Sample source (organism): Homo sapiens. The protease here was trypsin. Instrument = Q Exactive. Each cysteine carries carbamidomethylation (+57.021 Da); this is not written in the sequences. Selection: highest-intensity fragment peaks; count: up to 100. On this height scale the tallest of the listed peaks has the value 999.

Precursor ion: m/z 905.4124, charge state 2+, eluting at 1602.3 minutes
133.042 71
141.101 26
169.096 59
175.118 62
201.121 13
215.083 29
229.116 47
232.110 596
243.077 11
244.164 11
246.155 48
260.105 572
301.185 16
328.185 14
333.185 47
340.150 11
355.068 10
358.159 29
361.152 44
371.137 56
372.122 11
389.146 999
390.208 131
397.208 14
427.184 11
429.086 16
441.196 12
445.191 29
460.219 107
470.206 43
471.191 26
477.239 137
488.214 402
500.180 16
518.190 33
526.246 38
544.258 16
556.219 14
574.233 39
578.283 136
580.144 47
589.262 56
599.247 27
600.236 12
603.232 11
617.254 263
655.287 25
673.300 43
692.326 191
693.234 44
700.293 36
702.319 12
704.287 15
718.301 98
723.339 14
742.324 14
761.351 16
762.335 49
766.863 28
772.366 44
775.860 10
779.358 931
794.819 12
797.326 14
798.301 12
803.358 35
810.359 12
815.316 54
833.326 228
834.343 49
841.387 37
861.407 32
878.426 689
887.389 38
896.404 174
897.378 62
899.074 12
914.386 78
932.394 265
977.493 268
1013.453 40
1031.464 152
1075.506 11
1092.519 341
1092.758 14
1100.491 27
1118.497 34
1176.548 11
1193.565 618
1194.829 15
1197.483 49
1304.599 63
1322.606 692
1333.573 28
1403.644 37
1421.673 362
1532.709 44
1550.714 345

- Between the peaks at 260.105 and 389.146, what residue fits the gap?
  Spacing 129.041 -> glutamate (E), residue mass 129.043.

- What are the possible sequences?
  CVEVETDVVSNTSGSAR
Estimated confidence: 99%
Other candidates: none found

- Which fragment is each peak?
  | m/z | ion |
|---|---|
| 175.12 | y1 |
| 246.16 | y2 |
| 333.19 | y3 |
| 390.21 | y4 |
| 477.24 | y5 |
| 578.28 | y6 |
| 692.33 | y7 |
| 779.36 | y8 |
| 878.43 | y9 |
| 977.49 | y10 |
| 1092.52 | y11 |
| 1193.57 | y12 |
| 1322.61 | y13 |
| 1421.67 | y14 |
| 1550.71 | y15 |
| 775.86 | y15²⁺ |
| 260.11 | b2 |
| 389.15 | b3 |
| 488.21 | b4 |
| 617.25 | b5 |
| 718.30 | b6 |
| 833.33 | b7 |
| 932.39 | b8 |
| 1031.46 | b9 |
| 1118.50 | b10 |
| 1333.57 | b12 |
| 761.35 | y8-H2O |
| 762.34 | y8-NH3 |
| 861.41 | y9-NH3 |
| 1176.55 | y12-NH3 |
| 1304.60 | y13-H2O |
| 1532.71 | y15-H2O |
| 766.86 | y15-H2O²⁺ |
| 371.14 | b3-H2O |
| 470.21 | b4-H2O |
| 599.25 | b5-H2O |
| 700.29 | b6-H2O |
| 815.32 | b7-H2O |
| 914.39 | b8-H2O |
| 1013.45 | b9-H2O |
| 1100.49 | b10-H2O |
| 133.04 | a1 |
| 232.11 | a2 |
| 361.15 | a3 |
| 460.22 | a4 |
| 589.26 | a5 |
| 896.40 | parent-H2O²⁺ |
| 201.12 | int. VE-CO |
| 229.12 | int. VE |
| 328.19 | int. VEV |
| 340.15 | int. EVE-H2O |
| 358.16 | int. EVE |
| 445.19 | int. VETD |

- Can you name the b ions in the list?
  b2, b3, b4, b5, b6, b7, b8, b9, b10 and b12.

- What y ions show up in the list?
  y1, y2, y3, y4, y5, y6, y7, y8, y9, y10, y11, y12, y13, y14 and y15.